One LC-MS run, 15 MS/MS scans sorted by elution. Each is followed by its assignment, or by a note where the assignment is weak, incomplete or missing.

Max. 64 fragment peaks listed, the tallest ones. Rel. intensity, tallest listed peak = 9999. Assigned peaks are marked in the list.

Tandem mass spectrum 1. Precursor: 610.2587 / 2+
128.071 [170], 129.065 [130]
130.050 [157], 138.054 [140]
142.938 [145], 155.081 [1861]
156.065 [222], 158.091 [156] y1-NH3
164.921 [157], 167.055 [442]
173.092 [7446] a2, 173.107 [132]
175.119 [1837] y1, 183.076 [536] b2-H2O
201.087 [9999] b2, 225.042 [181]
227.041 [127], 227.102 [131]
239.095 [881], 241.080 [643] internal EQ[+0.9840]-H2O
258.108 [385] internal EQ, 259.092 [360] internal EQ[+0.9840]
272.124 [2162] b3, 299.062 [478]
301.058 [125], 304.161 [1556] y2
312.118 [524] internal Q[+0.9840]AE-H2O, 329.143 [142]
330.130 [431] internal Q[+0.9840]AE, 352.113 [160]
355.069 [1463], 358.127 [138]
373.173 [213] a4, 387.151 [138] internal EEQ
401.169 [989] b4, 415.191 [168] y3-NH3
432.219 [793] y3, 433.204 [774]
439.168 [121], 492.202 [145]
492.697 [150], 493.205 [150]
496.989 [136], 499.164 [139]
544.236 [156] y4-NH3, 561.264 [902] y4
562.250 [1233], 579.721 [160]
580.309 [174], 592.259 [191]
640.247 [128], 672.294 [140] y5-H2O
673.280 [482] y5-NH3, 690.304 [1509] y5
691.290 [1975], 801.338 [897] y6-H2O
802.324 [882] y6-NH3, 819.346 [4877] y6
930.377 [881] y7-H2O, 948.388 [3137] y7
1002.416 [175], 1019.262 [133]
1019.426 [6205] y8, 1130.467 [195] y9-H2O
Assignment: AQ[+0.9840]AEQ[+0.9840]EEQER
Posterior probability: 65%
Alternative assignments: AQ[+0.9840]AEQEEQ[+0.9840]ER [30%]
Protein match: MAP7 domain-containing protein 1 (MAP7D1, Q3KQU3)
Observed mass: 1218.503 Da

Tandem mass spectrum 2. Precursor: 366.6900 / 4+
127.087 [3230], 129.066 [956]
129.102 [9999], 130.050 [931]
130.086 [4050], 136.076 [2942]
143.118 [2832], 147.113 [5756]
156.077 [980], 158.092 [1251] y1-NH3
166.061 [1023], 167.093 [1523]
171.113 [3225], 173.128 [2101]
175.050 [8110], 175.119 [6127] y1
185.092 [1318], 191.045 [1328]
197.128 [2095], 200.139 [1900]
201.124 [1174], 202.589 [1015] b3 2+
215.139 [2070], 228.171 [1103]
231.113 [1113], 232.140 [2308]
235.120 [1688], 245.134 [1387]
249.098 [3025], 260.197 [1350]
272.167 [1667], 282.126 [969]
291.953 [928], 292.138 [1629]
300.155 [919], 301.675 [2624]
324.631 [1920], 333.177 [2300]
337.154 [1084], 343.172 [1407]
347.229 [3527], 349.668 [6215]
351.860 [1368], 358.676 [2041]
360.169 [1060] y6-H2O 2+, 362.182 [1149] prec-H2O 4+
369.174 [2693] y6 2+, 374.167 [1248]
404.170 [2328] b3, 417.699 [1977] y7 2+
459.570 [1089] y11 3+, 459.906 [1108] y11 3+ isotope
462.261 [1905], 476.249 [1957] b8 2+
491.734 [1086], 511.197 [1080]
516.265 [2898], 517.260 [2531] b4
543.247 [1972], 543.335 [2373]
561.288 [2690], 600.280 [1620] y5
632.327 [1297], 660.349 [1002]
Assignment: SC[+57.0215]RLIPHSGSH[+57.0215]R
Posterior probability: 65%
Alternative assignments: another sequence or form [35%]
Observed mass: 1462.731 Da

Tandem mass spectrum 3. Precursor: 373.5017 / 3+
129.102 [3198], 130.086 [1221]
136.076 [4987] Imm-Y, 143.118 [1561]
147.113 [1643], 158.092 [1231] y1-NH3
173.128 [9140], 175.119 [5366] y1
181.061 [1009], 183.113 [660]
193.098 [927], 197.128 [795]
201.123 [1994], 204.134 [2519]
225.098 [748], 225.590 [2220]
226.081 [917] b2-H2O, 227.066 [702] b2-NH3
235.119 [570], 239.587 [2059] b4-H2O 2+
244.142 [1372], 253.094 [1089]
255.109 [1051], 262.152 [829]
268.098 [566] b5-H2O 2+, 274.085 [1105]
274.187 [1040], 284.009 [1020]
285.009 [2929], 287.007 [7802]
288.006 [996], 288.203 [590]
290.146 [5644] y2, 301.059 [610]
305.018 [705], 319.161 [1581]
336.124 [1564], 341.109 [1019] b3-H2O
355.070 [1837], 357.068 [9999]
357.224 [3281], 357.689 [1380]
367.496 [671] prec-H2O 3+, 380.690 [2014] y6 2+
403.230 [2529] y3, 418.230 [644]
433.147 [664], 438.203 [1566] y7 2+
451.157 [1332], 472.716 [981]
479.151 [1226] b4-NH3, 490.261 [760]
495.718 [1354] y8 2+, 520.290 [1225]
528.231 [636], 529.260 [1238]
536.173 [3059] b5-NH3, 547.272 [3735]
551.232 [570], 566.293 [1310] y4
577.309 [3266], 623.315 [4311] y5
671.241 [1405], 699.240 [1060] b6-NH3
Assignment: QDDHGYIS[+27.9949]R
Posterior probability: 90%
Chemical formula: C46H67N15O18
Monoisotopic mass: 1117.4789 Da
Protein match: Alpha-crystallin A chain (CRYAA, P02489)
Observed mass: 1117.483 Da

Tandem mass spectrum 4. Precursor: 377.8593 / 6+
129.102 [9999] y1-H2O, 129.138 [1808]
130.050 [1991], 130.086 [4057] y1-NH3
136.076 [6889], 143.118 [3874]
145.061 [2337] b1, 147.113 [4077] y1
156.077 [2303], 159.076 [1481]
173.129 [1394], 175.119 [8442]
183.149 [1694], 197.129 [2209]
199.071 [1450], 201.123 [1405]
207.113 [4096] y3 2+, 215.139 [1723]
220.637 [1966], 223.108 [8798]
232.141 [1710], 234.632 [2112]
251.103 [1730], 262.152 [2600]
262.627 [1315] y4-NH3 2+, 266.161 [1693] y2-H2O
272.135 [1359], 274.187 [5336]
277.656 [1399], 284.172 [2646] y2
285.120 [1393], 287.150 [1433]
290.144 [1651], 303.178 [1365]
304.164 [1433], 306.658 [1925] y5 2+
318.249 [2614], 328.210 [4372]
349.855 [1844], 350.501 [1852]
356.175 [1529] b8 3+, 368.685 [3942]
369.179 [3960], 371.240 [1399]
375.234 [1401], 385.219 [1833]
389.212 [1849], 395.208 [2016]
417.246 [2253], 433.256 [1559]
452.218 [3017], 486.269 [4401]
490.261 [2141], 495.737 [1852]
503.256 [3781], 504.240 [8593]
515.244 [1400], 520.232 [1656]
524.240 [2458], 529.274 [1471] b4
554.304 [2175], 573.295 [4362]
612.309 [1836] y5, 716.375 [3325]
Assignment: [+57.0215]-SDRLM[+15.9949]SFRPIKMDAQEHK
Posterior probability: 15%
Alternative assignments: [+57.0215]-SDRLMSFRPIKM[+15.9949]DAQEHK [15%]; another sequence or form [70%]
Observed mass: 2261.112 Da

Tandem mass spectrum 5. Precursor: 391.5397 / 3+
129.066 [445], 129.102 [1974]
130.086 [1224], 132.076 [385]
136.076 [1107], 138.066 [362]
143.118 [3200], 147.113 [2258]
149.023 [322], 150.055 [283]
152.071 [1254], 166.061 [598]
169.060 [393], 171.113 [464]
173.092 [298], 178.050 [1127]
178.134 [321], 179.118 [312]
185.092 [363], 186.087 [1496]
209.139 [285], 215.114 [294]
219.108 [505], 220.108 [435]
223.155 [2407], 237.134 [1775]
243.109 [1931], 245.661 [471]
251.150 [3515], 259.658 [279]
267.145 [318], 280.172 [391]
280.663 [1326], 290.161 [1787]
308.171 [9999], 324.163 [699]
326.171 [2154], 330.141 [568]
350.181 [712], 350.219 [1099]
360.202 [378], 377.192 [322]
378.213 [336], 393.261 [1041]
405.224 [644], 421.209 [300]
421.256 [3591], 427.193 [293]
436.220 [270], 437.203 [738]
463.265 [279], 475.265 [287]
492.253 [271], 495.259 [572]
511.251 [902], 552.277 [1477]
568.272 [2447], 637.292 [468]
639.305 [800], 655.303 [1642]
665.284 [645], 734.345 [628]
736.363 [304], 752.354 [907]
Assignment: no peptide assigned
Observed mass: 1171.597 Da

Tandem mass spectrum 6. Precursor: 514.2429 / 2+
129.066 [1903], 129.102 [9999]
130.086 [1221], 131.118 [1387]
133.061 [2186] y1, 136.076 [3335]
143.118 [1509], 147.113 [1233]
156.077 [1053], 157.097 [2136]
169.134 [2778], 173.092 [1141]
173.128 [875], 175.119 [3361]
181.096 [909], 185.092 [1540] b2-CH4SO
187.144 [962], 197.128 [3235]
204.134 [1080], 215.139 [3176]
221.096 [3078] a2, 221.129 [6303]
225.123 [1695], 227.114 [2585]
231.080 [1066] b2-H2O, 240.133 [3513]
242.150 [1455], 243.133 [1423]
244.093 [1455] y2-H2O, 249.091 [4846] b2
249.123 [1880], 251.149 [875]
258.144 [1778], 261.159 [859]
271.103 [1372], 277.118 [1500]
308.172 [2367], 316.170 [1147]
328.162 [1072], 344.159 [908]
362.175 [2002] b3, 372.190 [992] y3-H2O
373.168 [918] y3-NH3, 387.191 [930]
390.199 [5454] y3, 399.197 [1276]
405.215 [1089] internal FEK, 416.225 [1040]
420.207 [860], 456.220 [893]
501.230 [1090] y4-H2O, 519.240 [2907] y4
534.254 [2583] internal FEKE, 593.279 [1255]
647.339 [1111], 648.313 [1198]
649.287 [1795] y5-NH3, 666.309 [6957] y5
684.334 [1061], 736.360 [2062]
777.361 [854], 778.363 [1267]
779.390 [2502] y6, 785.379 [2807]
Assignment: M[+15.9949]TIFEKEN
Posterior probability: 99%
Chemical formula: C44H70N10O16S
Monoisotopic mass: 1026.4692 Da
Protein match: Beta-crystallin A3 (CRYBA1, P05813)
Observed mass: 1026.471 Da

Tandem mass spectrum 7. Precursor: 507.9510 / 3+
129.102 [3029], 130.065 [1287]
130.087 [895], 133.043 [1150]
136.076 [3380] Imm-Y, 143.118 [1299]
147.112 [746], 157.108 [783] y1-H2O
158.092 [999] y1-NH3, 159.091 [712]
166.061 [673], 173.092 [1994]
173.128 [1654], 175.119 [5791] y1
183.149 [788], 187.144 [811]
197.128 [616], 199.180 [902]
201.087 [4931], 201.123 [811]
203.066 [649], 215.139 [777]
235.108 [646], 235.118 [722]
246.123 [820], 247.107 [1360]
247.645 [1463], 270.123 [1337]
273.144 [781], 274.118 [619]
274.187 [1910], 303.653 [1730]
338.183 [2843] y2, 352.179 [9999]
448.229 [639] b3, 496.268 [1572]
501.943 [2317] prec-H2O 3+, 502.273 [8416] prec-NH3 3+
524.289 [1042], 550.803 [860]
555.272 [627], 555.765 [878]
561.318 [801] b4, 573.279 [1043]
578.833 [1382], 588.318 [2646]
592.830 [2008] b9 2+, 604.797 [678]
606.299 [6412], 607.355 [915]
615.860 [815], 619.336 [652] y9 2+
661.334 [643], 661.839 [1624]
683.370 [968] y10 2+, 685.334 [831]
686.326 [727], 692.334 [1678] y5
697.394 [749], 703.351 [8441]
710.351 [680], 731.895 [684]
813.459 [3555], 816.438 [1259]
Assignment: RQYLLRPQEYR
Posterior probability: 99%
Chemical formula: C68H108N22O18
Monoisotopic mass: 1520.8212 Da
Protein match: Gamma-crystallin C (CRYGC, P07315)
Observed mass: 1520.831 Da

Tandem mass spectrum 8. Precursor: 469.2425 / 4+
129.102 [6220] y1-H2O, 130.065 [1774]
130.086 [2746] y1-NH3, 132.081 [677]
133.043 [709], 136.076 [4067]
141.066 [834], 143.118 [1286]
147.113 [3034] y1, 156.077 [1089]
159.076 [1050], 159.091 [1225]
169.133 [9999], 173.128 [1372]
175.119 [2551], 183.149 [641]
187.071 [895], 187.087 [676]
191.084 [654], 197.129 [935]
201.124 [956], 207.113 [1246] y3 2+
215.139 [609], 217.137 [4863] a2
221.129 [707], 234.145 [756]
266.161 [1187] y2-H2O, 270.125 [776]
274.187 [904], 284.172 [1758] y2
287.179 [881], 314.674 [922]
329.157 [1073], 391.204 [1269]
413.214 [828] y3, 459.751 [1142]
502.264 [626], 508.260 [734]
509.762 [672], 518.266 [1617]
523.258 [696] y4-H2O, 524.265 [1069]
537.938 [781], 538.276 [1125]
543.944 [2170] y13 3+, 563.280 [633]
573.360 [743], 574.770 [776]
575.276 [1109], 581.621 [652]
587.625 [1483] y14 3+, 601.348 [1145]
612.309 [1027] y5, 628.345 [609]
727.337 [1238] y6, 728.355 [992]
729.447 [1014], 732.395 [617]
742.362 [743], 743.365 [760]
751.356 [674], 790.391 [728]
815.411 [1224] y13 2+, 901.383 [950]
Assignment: LMSFRPIK[+43.0058]MDAQEHK
Posterior probability: 30%
Alternative assignments: [+43.0058]-LMSFRPIKMDAQEHK [15%]; another sequence or form [55%]
Observed mass: 1872.941 Da

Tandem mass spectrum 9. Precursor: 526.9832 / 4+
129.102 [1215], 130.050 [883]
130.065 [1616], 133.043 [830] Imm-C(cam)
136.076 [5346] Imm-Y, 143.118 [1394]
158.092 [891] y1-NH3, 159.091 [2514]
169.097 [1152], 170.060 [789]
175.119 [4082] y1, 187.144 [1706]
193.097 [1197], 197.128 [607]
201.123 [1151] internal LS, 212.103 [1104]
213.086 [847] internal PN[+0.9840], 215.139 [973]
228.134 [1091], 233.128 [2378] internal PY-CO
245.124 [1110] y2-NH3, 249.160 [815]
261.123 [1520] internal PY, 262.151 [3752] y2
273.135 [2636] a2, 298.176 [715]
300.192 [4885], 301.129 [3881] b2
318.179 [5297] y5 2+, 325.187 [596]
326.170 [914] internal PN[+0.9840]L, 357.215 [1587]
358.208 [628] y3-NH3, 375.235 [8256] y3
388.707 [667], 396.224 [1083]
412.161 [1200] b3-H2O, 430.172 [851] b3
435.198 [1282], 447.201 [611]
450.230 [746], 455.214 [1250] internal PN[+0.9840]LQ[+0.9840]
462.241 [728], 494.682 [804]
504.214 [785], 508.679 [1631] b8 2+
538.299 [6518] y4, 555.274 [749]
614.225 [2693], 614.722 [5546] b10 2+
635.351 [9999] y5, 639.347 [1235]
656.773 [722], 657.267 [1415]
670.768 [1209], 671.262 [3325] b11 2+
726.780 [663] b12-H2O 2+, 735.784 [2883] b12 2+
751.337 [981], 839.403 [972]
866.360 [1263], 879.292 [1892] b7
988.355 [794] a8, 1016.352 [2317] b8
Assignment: HYEC[+57.0215]SSDHPN[+0.9840]LQ[+0.9840]PYLSR
Posterior probability: 90%
Chemical formula: C90H129N25O32S
Monoisotopic mass: 2103.8956 Da
Protein match: Gamma-crystallin D (CRYGD, P07320)
Observed mass: 2103.904 Da

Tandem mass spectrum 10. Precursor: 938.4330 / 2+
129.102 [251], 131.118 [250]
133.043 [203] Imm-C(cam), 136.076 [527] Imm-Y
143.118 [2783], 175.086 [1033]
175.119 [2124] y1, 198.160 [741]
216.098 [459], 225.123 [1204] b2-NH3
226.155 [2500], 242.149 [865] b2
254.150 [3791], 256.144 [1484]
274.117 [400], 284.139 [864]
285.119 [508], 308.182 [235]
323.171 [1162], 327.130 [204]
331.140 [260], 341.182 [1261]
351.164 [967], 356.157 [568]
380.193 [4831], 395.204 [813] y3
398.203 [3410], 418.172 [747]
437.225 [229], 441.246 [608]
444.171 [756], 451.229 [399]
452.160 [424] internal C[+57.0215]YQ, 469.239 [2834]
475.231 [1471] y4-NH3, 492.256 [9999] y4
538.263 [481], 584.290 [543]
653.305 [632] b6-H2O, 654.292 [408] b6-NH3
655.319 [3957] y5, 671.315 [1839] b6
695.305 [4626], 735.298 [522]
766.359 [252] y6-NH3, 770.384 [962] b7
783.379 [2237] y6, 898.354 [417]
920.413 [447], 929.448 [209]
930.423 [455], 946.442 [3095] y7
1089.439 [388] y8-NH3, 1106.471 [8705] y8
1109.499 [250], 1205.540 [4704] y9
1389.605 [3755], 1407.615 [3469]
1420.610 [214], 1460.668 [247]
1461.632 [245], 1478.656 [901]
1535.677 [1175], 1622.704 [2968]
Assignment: IQS[+27.9949]GAWVC[+57.0215]YQYPGYR
Posterior probability: 85%
Alternative assignments: another sequence or form [15%]
Chemical formula: C86H118N22O24S
Monoisotopic mass: 1874.8410 Da
Protein match: Beta-crystallin A3 (CRYBA1, P05813)
Observed mass: 1874.851 Da

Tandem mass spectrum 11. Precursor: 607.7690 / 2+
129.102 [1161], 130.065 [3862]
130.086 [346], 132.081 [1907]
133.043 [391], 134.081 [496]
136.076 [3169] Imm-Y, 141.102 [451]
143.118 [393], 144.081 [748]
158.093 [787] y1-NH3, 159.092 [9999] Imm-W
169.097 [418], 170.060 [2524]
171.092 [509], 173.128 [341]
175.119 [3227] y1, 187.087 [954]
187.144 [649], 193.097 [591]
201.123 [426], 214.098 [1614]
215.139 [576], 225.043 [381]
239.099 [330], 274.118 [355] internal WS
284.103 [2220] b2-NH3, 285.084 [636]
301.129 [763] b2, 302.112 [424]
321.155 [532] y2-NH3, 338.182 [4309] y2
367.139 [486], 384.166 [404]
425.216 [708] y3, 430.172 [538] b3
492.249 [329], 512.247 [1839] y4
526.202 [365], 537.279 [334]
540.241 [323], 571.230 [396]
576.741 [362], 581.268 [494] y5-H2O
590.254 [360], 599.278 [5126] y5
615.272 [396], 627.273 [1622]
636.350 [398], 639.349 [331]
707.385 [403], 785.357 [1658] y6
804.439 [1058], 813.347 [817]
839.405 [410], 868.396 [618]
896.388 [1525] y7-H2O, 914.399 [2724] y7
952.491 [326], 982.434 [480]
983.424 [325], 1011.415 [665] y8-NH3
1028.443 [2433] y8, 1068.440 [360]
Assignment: WNT[+27.9949]WSSSYR
Posterior probability: 85%
Alternative assignments: WNTWS[+27.9949]SSYR [5%]
Chemical formula: C55H71N15O17
Monoisotopic mass: 1213.5152 Da
Protein match: Beta-crystallin B1 (CRYBB1, P53674)
Observed mass: 1213.523 Da

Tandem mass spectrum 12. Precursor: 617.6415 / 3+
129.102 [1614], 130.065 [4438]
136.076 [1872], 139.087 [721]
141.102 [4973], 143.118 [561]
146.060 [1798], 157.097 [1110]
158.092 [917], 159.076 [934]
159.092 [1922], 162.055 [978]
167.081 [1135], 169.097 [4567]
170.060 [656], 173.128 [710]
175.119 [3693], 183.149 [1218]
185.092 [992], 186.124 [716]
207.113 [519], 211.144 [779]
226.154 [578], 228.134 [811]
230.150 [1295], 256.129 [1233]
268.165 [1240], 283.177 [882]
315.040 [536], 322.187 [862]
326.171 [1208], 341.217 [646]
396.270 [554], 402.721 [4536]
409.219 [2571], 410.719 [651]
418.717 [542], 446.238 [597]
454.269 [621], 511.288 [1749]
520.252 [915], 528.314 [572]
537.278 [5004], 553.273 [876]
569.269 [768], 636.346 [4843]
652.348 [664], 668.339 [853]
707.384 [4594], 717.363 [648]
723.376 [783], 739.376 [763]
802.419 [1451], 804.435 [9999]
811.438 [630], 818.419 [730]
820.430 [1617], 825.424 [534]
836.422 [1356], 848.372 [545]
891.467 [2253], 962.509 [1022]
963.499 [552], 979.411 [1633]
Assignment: no peptide assigned
Observed mass: 1849.903 Da

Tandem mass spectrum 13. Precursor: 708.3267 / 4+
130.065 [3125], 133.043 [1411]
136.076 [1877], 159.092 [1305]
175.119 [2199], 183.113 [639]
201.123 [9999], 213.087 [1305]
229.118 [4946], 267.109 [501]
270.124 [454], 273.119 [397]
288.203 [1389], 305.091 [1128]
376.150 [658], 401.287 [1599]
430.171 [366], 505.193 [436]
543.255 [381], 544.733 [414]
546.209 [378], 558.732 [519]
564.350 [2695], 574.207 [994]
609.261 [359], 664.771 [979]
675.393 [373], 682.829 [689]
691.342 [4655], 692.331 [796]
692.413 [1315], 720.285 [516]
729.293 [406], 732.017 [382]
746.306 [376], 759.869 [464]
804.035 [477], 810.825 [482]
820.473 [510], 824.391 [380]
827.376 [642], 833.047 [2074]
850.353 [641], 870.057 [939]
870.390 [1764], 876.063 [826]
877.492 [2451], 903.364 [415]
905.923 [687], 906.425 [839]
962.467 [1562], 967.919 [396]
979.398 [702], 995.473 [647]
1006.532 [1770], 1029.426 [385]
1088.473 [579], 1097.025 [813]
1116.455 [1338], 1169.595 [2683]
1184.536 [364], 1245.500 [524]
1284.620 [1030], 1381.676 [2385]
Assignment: none found
Observed mass: 2829.278 Da

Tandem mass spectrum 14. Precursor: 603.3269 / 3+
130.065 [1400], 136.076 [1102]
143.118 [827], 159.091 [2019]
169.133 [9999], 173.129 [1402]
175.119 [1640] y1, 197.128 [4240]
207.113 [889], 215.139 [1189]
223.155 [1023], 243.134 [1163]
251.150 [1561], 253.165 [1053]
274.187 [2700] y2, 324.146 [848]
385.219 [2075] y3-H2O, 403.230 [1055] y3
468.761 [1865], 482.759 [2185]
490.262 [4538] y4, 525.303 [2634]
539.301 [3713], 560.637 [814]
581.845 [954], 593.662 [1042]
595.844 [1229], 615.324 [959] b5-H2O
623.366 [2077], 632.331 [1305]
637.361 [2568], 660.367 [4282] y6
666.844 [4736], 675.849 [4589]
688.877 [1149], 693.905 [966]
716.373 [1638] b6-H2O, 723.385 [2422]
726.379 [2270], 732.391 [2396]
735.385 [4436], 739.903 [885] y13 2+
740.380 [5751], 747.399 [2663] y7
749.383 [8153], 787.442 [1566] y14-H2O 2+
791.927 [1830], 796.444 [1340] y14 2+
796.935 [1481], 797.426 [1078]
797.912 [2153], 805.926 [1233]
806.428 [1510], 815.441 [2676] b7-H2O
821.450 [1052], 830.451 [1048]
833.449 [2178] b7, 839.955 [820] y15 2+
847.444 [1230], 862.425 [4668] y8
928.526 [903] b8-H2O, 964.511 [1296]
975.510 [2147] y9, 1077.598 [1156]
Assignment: Q[+0.9840]SLFRTVLDSGISEVR
Posterior probability: 98%
Chemical formula: C78H130N22O27
Monoisotopic mass: 1806.9476 Da
Protein match: Alpha-crystallin A chain (CRYAA, P02489)
Observed mass: 1806.959 Da

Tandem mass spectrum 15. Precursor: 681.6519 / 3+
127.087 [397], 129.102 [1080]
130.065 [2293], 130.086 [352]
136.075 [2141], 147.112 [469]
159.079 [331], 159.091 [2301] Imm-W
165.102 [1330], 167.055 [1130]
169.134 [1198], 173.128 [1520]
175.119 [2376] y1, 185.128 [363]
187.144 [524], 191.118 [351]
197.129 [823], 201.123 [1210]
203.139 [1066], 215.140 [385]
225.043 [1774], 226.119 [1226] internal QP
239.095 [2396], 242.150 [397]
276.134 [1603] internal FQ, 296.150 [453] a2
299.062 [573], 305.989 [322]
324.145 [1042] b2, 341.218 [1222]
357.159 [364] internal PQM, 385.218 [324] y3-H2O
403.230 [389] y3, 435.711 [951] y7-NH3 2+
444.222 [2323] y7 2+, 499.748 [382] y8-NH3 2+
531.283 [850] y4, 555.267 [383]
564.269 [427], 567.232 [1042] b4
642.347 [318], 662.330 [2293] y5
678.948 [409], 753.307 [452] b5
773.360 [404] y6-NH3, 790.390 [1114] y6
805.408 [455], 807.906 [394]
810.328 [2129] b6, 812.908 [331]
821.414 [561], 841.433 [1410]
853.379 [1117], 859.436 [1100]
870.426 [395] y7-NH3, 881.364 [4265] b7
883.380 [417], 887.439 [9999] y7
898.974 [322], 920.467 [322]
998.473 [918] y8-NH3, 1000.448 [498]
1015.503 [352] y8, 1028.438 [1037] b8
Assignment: HWNEWGAFQPQMQS[+27.9949]LR
Posterior probability: 90%
Chemical formula: C92H127N27O25S
Monoisotopic mass: 2041.9217 Da
Protein match: Beta-crystallin B1 (CRYBB1, P53674)
Observed mass: 2041.934 Da

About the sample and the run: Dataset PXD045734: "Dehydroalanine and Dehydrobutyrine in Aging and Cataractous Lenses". This one is from Homo sapiens. Lens regions homogenized and split into water-soluble, urea-soluble and urea-insoluble fractions; reduced, alkylated, trypsin-digested, STAGE-tip cleaned; nanoLC C18 90-min gradient, Q Exactive Plus, data-dependent HCD MS/MS. Sample details: material: lens fiber cells; extract: urea-insoluble fraction; lens region: inner nucleus. Enzyme: trypsin. The fragments were produced by HCD.